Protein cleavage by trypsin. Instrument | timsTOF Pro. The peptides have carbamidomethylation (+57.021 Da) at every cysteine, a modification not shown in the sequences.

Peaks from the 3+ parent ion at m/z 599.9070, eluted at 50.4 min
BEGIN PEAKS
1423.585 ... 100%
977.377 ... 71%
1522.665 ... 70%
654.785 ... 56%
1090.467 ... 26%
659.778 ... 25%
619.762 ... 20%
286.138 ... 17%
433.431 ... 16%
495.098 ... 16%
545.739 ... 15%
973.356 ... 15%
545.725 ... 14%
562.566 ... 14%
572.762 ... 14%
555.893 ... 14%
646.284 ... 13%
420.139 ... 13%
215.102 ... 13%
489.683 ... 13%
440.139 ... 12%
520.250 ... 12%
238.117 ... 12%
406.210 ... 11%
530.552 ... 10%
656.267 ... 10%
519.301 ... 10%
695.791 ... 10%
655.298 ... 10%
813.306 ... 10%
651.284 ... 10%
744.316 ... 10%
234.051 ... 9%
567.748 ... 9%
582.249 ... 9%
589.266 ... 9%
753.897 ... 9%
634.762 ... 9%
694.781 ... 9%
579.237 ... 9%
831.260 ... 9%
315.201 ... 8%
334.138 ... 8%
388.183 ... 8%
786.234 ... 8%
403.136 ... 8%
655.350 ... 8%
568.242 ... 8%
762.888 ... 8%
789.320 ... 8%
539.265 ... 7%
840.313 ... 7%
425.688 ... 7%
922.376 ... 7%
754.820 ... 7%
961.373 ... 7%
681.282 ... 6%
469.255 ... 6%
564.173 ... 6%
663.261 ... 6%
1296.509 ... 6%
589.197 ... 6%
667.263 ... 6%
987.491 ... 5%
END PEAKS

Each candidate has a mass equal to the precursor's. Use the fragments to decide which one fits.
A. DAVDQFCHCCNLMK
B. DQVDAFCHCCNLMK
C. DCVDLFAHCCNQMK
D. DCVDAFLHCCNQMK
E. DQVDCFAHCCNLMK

Option: D; peptide: DCVDAFLHCCNQMK.

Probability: 99%
Fragment matches:
ion	m/z
y11	1423.585
y7	977.377
y12	1522.665
y10 2+	654.785
y8	1090.467
internal-VDA	286.138
y8 2+	545.739
y10-NH3 2+	646.284
internal-VD	215.102
y4	520.250
y3	406.210
internal-DAF	334.138
internal-CNQ	403.136
y6	840.313
internal-AFLH	469.255
y5-NH3	663.261